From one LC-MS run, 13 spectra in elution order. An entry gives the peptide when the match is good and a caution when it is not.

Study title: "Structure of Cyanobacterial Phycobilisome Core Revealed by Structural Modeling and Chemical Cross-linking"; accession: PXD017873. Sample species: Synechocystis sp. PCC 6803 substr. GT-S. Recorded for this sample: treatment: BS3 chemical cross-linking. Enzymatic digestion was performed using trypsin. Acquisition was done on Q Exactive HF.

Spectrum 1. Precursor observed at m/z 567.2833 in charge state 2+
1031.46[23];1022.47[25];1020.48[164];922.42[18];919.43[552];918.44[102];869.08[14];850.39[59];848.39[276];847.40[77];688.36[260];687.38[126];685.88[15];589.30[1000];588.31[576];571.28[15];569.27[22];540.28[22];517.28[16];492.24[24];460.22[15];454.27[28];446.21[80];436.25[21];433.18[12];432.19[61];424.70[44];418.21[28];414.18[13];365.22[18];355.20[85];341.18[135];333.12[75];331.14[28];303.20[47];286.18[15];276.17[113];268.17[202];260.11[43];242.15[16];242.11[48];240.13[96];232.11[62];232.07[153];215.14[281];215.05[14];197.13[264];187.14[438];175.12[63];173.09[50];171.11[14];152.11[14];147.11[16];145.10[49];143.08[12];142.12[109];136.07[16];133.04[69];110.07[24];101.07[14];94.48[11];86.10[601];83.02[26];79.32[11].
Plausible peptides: {"ITAC(+57.02)VPSQ(+0.98)TR": "95%"}
Identified fragments: 589.30 y5, 86.10 immonium L/I, 919.43 y8, 187.14 a2, 215.14 b2, 848.39 y7, 197.13 b2-H2O, 688.36 y6, 268.17 b3-H2O, 1020.48 y9, 232.07 int AC(+57.02), 276.17 y2, 446.21 b4, 333.12 int TAC(+57.02), 133.04 immonium C(cam), 175.12 y1, 232.11 int C(+57.02)V-CO, 432.19 int TAC(+57.02)V, 173.09 int TA, 145.10 int TA-CO, 424.70 y7++, 260.11 int C(+57.02)V, 331.14 int AC(+57.02)V, 418.21 a4, 492.24 y4, 571.28 y5-H2O, 286.18 b3, 460.22 y8++

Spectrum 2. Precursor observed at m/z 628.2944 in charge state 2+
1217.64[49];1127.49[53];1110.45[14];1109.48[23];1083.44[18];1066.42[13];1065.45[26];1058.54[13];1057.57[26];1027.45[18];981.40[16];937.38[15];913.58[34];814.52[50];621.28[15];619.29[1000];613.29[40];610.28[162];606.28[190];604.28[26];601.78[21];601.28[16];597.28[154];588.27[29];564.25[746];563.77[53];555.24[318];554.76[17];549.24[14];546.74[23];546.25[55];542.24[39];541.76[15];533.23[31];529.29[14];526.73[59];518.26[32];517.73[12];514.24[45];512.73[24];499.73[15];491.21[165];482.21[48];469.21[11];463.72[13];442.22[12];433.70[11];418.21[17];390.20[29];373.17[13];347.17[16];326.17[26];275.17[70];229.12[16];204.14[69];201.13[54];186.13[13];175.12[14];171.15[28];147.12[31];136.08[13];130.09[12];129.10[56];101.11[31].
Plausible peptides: unidentified

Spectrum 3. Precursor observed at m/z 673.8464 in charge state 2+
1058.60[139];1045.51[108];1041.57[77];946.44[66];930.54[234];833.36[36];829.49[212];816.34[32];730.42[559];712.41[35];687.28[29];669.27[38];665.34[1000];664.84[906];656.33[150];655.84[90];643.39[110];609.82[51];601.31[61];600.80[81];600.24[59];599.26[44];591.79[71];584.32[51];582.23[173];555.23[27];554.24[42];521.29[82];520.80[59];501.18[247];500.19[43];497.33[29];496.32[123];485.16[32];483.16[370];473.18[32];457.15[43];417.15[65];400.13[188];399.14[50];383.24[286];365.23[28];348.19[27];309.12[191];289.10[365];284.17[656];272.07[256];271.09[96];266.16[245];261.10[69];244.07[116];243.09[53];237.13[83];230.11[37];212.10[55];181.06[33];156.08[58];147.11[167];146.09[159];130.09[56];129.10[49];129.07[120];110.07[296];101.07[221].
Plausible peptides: {"QC(+57.02)QTVSFIVHK": "99%"}
Identified fragments: 665.34 precursor-NH3++, 664.84 precursor-H2O++, 284.17 y2, 730.42 y6, 289.10 b2, 110.07 immonium H, 383.24 y3, 272.07 b2-NH3, 501.18 b4-NH3, 266.16 y2-H2O, 930.54 y8, 101.07 a1, 829.49 y7, 400.13 b3-NH3, 147.11 y1, 1058.60 y9, 496.32 y4, 643.39 y5, 1045.51 b9-H2O, 271.09 b2-H2O, 237.13 int VH, 521.29 y9-NH3++, 600.80 b10++, 1041.57 y9-NH3, 591.79 b10-H2O++, 261.10 a2, 946.44 b8-H2O, 417.15 b3, 601.31 y10-NH3++, 520.80 y9-H2O++, 600.24 b5-NH3, 130.09 y1-NH3, 212.10 int QT-H2O, 609.82 y10++, 399.14 b3-H2O, 129.10 y1-H2O, 599.26 b5-H2O, 500.19 b4-H2O, 230.11 int QT, 833.36 b7-H2O, 712.41 y6-H2O, 687.28 b6-NH3, 365.23 y3-H2O, 348.19 int SFI

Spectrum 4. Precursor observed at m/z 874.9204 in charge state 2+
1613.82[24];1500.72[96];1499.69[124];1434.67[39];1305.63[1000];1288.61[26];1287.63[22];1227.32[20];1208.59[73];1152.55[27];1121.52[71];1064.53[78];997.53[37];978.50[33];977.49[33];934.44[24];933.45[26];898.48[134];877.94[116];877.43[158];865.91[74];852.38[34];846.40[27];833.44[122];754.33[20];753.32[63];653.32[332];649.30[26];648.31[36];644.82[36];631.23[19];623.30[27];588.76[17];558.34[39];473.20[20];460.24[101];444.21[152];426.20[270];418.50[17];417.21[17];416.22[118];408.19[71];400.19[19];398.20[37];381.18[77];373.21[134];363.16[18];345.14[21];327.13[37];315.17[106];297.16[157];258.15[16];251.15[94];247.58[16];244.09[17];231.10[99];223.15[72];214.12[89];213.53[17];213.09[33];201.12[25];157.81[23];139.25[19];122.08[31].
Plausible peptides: no confident match

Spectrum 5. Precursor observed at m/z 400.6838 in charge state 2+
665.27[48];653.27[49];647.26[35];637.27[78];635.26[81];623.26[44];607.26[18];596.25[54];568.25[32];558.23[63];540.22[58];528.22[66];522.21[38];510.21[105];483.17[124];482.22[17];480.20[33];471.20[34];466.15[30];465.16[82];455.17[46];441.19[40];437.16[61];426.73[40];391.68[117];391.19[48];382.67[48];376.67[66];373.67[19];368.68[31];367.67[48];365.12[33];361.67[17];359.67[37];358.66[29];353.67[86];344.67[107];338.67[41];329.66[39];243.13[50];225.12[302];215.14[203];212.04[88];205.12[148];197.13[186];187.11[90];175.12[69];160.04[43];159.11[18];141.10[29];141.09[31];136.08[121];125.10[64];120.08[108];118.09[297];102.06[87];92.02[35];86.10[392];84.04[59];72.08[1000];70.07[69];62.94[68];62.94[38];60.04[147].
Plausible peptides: {"ELSELSV plus an aluminium ion in place of three protons (+23.958 Da), site not determined": "90%"}
Identified fragments: 72.08 immonium V, 86.10 immonium L/I, 225.12 b2-H2O, 118.09 y1, 215.14 a2, 205.12 y2, 60.04 immonium S, 483.17 b4, 187.11 y2-H2O, 102.06 a1, 465.16 b4-H2O, 558.23 y5, 84.04 immonium E-H2O, 540.22 y5-H2O, 596.25 b5, 243.13 b2, 665.27 b6-H2O, 455.17 a4, 471.20 y4, 568.25 a5

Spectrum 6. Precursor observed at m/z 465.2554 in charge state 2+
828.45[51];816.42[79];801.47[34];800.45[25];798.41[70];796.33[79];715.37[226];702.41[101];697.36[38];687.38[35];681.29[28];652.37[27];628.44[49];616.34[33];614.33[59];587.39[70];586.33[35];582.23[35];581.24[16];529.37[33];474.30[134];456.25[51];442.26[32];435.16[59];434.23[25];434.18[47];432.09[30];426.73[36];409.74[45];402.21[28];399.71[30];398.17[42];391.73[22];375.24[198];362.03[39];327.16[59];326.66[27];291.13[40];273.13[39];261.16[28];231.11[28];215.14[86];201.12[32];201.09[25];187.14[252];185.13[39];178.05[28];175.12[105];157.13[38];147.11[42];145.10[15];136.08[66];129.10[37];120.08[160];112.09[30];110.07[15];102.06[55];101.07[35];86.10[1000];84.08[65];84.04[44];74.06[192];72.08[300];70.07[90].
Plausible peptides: {"IAETLTGS(-18.01)R": "20%", "IAETLT(-18.01)GSR": "15%"}
Identified fragments, taking the likeliest candidate: 86.10 immonium L/I, 74.06 immonium T, 175.12 y1, 816.42 y8, 798.41 y8-H2O, 102.06 immonium E, 456.25 precursor-H2O++, 84.04 immonium E-H2O, 185.13 b2, 157.13 a2, 616.34 y6, 112.09 immonium R-NH3, 399.71 y8-H2O++, 402.21 y4

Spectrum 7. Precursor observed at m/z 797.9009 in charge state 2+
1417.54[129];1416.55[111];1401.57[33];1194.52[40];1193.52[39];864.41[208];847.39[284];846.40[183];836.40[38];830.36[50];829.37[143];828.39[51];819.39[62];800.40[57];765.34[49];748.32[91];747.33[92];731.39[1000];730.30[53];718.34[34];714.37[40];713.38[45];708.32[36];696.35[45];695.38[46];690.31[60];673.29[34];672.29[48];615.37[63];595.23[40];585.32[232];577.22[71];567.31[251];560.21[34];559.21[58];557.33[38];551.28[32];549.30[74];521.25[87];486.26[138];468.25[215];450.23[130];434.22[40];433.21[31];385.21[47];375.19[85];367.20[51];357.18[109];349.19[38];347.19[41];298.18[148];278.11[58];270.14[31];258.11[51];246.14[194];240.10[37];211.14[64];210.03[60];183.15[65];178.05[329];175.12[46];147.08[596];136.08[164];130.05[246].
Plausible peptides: {"ETYNSLGVPISSTVQ": "99%"}
Identified fragments: 731.39 y7, 147.08 y1, 847.39 b8-NH3, 130.05 y1-NH3, 585.32 int PISSTV, 864.41 b8, 246.14 y2, 846.40 b8-H2O, 136.08 immonium Y, 298.18 int PIS, 486.26 int PISST, 747.33 b7-H2O, 748.32 b7-NH3, 521.25 y5, 375.19 int SSTV, 577.22 b5-H2O, 183.15 int PI-CO, 211.14 int PI, 690.31 b6-H2O, 278.11 int YN, 765.34 b7, 385.21 int PISS, 713.38 y7-H2O, 347.19 y3, 434.22 y4, 595.23 b5, 714.37 y7-NH3, 708.32 b6

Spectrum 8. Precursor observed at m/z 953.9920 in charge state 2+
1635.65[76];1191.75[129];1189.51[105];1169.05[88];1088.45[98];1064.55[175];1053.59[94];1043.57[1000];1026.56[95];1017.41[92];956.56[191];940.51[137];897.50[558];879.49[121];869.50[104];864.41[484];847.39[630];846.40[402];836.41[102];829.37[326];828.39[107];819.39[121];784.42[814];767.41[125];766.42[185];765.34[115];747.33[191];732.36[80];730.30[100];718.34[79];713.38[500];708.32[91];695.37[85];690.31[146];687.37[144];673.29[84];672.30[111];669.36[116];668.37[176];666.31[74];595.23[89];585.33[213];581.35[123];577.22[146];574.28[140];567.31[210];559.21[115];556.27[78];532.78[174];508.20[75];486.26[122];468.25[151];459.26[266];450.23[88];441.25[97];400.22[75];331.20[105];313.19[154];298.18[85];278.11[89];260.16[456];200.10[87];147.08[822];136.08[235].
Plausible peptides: {"ETYNSLGVPISSTVQAIQ": "99%"}
Identified fragments: 1043.57 y10, 147.08 y1, 847.39 b8-NH3, 864.41 b8, 260.16 y2, 846.40 b8-H2O, 459.26 y4, 136.08 immonium Y, 585.33 int PISSTV, 747.33 b7-H2O, 313.19 y3-H2O, 577.22 b5-H2O, 690.31 b6-H2O, 486.26 int PISST, 765.34 b7, 331.20 y3, 836.41 a8, 441.25 y4-H2O, 708.32 b6, 278.11 int YN, 595.23 b5, 200.10 int QA, 298.18 int PIS, 508.20 b4, 400.22 int TVQA

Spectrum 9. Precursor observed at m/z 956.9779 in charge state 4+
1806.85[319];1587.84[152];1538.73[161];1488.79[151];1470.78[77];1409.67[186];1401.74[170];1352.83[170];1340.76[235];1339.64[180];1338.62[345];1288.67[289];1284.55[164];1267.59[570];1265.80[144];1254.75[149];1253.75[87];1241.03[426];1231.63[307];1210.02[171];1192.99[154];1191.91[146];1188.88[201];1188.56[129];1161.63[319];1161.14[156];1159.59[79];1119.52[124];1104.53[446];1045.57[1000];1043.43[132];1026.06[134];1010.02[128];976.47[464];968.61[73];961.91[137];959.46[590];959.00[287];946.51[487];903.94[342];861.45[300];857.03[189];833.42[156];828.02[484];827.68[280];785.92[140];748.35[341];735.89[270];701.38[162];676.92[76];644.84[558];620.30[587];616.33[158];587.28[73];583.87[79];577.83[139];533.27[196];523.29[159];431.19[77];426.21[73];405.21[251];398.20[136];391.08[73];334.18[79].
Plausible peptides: {"RPITSDYIVWGLSVSSQQPTAQAAYQDLQSQTER selected as M+1": "95%"}
Identified fragments: 1045.57 b9, 959.46 y17-NH3++, 620.30 y5, 1267.59 y10, 644.84 b11++, 946.51 b8, 976.47 y8, 1104.53 y9, 1338.62 y11, 903.94 y16++, 748.35 y6, 1806.85 y16, 1231.63 b10, 861.45 y7, 1288.67 b11, 735.89 b13-H2O++, 405.21 y3, 533.27 y4, 1409.67 y12, 1401.74 b12, 701.38 b12++, 523.29 b9++, 616.33 b10++, 833.42 b7, 1587.84 b14, 1488.79 b13, 785.92 b14-NH3++, 398.20 int QPTA, 1470.78 b13-H2O, 431.19 int SSQQ

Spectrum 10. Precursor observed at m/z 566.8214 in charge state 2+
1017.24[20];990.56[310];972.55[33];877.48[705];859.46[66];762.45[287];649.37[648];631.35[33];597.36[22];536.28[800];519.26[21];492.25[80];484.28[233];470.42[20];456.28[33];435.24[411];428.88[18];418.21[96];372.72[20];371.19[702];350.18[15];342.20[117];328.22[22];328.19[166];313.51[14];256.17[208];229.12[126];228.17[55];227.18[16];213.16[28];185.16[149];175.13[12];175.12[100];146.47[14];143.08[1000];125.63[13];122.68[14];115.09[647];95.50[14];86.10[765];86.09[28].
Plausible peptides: {"(+43.01)-VIDLLTPYR": "90%"}
Identified fragments: 143.08 b1, 536.28 y4, 86.10 immonium L/I, 877.48 y7, 371.19 b3, 649.37 y5, 115.09 a1, 435.24 y3, 990.56 y8, 762.45 y6, 484.28 b4, 256.17 b2, 229.12 int ID, 342.20 int IDL, 175.12 y1, 418.21 y3-NH3, 859.46 y7-H2O, 228.17 a2, 456.28 a4, 972.55 y8-H2O, 328.22 int LLT, 597.36 b5, 519.26 y4-NH3, 372.72 y6-H2O++, 227.18 int LL

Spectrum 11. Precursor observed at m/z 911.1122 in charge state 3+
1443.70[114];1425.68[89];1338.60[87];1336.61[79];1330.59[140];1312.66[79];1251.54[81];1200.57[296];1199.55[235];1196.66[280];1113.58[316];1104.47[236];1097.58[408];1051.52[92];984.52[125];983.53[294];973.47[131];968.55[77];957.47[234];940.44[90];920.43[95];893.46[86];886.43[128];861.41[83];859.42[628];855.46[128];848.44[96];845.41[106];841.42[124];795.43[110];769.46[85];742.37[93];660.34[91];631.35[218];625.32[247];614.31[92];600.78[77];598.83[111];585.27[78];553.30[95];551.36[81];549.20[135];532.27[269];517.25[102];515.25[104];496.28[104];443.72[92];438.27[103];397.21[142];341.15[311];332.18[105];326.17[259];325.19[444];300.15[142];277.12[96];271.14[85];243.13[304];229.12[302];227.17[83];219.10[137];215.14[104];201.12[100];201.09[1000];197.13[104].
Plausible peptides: {"VEAPVESFPQDMIFEQDPVQILEA": "99%"}
Identified fragments: 201.09 y2-H2O, 859.42 b8, 325.19 int PVQ, 341.15 int PQD, 229.12 b2, 1200.57 b11 13C, 326.17 int PVE, 625.32 b6, 1199.55 b11, 300.15 b3, 397.21 b4, 1330.59 b12, 219.10 y2, 841.42 b8-H2O, 332.18 y3, 496.28 b5, 438.27 int PVQI, 201.12 a2, 1425.68 b13-H2O, 551.36 int PVQIL, 585.27 int PQDMI

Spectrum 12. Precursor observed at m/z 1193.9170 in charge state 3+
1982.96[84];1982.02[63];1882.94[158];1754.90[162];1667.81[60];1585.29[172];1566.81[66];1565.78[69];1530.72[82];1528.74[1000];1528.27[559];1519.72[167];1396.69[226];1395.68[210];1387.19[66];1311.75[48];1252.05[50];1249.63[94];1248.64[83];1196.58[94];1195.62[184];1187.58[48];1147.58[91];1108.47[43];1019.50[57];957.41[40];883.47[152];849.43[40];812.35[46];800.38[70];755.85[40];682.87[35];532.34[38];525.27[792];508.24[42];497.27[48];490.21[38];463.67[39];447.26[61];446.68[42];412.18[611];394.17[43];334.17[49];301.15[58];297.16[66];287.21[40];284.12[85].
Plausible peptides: {"N(+0.98)PAQLPWGDLGADYVVESTGLFTTYATAENHLK": "85%"}
Identified fragments: 525.27 b5, 412.18 b4, 1528.27 y28++, 1396.69 y12 13C, 1395.68 y12, 1519.72 y28-NH3++, 1882.94 y17, 883.47 y8, 1249.63 y11 13C, 1147.58 y10, 284.12 b3, 1248.64 y11, 1565.78 y14, 297.16 int PAQ, 1982.02 y18, 497.27 a5, 394.17 b4-H2O, 508.24 b5-NH3

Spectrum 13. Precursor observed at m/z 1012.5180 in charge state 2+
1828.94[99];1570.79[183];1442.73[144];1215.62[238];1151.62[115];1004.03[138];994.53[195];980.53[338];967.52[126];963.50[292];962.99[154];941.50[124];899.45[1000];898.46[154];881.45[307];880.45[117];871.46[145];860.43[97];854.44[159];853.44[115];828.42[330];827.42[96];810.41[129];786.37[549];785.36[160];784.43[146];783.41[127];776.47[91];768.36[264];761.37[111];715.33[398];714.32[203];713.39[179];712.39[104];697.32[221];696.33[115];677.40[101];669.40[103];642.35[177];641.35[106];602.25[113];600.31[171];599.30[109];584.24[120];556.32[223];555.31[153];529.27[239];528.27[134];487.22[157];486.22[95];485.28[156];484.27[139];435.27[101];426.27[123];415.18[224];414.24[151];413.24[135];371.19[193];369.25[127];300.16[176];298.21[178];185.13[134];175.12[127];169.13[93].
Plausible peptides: {"VPSGIQNLM(+15.99)EYVLEFLR": "85%"}
Identified fragments: 980.53 precursor-CH4SO++, 963.50 y16++ 13C, 1570.79 y12, 962.99 y16++, 1442.73 y11, 175.12 y1, 599.30 y9-H2O++, 435.27 y3, 677.40 y5, 169.13 a2, 776.47 y6